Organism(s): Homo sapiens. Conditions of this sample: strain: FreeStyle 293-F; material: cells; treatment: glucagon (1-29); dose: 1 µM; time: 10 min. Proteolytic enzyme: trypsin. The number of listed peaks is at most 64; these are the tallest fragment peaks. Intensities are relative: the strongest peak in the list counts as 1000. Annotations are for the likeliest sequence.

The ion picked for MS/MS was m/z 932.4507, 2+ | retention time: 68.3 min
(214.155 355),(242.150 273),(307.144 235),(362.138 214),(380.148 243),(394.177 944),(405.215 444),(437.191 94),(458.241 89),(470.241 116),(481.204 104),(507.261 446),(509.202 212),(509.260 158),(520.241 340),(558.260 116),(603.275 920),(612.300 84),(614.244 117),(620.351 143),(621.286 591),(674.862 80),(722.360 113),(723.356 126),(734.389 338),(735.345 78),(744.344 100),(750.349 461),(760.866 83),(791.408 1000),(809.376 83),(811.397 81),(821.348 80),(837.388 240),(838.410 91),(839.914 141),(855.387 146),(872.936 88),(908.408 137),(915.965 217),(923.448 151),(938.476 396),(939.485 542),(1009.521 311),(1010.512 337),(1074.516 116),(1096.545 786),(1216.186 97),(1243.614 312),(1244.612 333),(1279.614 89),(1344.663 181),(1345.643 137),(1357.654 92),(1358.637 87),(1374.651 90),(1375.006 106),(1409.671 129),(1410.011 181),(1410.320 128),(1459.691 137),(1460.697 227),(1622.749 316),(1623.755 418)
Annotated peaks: y2 307.144 | y3 394.177 | y4 507.261 | y5 620.351 | y6 734.389 | y7 791.408 | y8 938.476 | y9 1009.521 | y10 1096.545 | y11 1243.614 | y12 1344.663 | y13 1459.691 | y14 1622.749 | b2 242.150 | b3 405.215 | b4 520.241 | b5 621.286 | b7 855.387 | b12 1357.654 | b5-H2O 603.275 | b6-H2O 750.349 | b8-H2O 908.408 | a2 214.155 | prec-H2O++ 923.448 | int YDT-H2O 362.138 | int YDT 380.148 | y11 M+1 1244.612 | y13 M+1 1460.697 | y14 M+1 1623.755
Rank 1: (cam)-ALYDTFSAFGNILSC(cam)K 75%
Observed mass: 1862.887 Da